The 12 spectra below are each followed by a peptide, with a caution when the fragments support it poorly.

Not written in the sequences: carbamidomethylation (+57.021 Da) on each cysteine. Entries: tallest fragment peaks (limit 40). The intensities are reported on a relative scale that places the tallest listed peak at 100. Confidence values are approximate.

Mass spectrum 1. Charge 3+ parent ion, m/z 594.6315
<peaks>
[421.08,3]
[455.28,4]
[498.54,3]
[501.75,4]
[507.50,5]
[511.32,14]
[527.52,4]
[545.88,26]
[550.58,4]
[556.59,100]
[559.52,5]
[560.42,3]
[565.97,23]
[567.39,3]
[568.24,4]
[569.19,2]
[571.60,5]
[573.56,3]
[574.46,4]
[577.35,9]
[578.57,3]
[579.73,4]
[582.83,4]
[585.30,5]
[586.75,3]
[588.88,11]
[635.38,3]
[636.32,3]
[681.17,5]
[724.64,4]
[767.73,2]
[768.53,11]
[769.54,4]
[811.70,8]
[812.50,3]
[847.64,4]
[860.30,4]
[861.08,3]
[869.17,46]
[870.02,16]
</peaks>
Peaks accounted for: none
Candidates: unassigned

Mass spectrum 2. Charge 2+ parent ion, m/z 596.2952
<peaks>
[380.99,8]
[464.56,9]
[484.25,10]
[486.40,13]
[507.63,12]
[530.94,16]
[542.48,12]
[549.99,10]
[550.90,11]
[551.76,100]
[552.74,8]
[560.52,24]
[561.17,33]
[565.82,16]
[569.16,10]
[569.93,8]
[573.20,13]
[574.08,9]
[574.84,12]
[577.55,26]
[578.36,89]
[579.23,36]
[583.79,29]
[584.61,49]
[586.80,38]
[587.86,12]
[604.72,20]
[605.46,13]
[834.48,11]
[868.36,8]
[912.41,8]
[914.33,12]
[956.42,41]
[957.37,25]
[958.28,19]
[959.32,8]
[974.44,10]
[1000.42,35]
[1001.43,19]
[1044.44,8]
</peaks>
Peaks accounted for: parent-H2O++ (586.80) | y6+ (486.40) | b9+ (834.48) | y12+ (1044.44)
Candidates:
1. M[+15.9949]SFGGLPGAPGGK (0.45)

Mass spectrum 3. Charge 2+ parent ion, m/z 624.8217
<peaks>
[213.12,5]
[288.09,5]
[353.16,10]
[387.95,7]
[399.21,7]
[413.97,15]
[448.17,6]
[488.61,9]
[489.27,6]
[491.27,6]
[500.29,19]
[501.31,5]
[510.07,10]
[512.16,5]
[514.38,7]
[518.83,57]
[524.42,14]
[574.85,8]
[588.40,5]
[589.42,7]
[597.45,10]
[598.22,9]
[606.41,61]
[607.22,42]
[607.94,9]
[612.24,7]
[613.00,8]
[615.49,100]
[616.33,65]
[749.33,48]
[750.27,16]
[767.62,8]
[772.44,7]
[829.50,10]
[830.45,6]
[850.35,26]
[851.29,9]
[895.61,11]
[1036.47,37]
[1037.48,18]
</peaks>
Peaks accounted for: parent-H2O++ (615.49) | y8++ (518.83) | y6+ (749.33) | y8+ (1036.47) | y7+ (850.35) | b4+ (500.29) | y8+ isotope (1037.48) | y6+ isotope (750.27) | b5+ (597.45) | y7+ isotope (851.29) | b3+ (399.21) | y4+ (489.27) | b2+ (213.12) | b4+ isotope (501.31)
Candidates:
1. IVWTPYNAER (0.85)
Mods: none
Formula: C58H85N15O16
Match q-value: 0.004

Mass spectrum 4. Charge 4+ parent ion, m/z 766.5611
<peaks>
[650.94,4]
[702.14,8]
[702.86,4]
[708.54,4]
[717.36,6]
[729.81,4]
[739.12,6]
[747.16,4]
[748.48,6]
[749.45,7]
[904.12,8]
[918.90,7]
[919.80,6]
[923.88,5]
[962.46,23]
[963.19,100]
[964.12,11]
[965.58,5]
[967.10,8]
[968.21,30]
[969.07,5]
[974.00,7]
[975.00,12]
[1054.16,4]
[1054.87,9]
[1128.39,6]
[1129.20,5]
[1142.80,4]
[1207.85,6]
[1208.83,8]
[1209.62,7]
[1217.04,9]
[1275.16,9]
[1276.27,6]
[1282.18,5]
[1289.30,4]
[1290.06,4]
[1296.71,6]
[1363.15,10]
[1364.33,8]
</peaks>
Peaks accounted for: none
Candidates: no reliable match

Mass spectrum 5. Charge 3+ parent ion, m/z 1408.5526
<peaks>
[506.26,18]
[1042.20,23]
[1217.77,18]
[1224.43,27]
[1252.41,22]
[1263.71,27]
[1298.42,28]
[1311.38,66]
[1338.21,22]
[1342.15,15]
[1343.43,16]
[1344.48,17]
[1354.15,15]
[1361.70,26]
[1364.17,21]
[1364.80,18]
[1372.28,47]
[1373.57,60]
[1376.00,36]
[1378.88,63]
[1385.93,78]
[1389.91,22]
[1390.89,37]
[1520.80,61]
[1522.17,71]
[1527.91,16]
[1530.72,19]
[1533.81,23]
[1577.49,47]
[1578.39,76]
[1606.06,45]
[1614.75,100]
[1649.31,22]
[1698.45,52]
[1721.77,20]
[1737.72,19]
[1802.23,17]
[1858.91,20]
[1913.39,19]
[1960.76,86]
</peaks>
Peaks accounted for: none
Candidates: none found

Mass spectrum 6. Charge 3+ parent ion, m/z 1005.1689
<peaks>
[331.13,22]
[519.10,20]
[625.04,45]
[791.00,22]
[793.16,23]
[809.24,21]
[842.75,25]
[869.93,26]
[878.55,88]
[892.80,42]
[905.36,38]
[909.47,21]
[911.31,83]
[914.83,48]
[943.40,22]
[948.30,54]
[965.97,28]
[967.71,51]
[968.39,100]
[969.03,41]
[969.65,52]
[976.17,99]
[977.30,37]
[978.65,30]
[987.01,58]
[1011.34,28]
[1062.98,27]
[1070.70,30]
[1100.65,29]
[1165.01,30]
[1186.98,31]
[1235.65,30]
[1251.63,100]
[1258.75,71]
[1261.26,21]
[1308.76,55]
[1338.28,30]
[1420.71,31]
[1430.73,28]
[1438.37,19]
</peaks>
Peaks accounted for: none
Candidates: unknown

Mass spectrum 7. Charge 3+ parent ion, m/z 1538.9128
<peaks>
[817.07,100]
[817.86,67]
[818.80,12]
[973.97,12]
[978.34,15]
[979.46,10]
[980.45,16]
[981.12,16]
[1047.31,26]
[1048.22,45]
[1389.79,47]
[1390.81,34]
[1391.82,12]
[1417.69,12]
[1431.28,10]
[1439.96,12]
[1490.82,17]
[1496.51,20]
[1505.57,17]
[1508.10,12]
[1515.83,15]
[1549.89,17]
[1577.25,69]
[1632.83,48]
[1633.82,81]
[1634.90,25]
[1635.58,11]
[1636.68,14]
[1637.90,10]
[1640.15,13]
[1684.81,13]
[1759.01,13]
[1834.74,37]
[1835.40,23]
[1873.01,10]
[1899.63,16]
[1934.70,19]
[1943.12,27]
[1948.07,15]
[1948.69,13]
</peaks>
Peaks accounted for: none
Candidates: no peptide assigned

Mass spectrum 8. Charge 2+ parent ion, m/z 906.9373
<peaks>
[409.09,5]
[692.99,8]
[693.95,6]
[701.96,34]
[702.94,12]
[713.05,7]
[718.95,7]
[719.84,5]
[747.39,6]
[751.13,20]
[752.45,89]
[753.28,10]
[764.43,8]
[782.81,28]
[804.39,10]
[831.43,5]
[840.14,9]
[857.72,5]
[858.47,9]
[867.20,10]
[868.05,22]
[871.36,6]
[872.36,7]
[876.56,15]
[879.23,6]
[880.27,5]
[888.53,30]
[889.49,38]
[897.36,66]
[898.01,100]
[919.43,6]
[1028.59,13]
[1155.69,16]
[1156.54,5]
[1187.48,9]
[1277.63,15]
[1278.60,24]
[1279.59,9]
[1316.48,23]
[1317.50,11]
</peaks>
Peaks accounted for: none
Candidates: none found

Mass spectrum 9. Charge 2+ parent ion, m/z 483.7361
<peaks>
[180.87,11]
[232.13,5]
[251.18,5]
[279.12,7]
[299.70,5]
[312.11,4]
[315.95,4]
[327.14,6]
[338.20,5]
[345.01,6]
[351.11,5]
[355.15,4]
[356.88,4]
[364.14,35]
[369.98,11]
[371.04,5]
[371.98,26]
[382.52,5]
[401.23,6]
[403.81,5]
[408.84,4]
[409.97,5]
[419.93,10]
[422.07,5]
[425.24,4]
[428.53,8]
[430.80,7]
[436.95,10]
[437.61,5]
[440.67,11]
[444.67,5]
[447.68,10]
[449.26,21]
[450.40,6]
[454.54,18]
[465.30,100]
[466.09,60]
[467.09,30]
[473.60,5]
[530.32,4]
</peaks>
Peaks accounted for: none
Candidates: unassigned

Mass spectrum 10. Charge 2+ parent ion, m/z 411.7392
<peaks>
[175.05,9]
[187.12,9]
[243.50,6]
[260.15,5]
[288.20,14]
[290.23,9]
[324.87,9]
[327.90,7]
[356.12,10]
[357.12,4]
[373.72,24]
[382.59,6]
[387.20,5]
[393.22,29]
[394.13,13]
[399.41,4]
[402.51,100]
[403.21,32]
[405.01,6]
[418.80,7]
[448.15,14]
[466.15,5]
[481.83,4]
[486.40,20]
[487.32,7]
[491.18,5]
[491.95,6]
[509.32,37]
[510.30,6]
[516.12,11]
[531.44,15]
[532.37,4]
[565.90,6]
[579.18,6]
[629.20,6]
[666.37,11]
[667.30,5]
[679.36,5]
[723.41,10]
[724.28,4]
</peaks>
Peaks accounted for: parent-H2O++ (402.51) | b5-H2O+ (486.40) | y4-H2O+ (448.15) | y6+ (666.37) | y7+ (723.41) | y5++ (290.23) | y6-H2O++ (324.87) | b5-H2O+ isotope (487.32) | y6+ isotope (667.30) | y4+ (466.15) | y7+ isotope (724.28)
Candidates:
1. VGSLFATK (0.65)

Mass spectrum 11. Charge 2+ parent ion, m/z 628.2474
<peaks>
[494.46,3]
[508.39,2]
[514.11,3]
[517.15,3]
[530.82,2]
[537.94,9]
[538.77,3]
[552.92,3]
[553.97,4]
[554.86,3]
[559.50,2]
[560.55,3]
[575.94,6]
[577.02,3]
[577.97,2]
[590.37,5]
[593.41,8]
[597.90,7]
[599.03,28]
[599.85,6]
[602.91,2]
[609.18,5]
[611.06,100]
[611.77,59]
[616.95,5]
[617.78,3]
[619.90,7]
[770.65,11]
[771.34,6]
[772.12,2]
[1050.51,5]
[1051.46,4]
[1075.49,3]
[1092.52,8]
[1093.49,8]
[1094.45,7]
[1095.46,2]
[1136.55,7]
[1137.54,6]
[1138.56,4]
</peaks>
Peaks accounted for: none
Candidates: no confident match

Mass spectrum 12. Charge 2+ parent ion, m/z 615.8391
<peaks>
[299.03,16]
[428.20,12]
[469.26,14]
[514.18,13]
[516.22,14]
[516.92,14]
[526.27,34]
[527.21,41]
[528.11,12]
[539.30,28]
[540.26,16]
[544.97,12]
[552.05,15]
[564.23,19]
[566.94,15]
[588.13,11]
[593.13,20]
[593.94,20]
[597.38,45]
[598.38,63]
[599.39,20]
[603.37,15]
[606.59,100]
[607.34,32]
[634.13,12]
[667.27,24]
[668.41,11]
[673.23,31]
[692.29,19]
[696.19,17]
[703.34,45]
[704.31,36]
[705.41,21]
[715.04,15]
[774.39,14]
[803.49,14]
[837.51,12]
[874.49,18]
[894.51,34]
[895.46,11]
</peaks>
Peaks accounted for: parent-H2O++ (606.59) | y10+ (894.51) | y5+ (539.30) | y7+ (667.27) | b7+ (564.23) | b9+ (692.29) | y11++ (516.22) | y12++ (544.97) | y9+ (837.51) | y10+ isotope (895.46) | y7+ isotope (668.41)
Candidates:
1. AAGHGGLGAPPVAR (0.90)
Mods: none
Formula: C53H87N19O15
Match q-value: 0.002

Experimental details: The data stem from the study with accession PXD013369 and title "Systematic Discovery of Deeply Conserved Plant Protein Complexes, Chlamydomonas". Sample: Chlamydomonas reinhardtii. Digest: trypsin. MS2 resolution: low (0.5 m/z tolerance).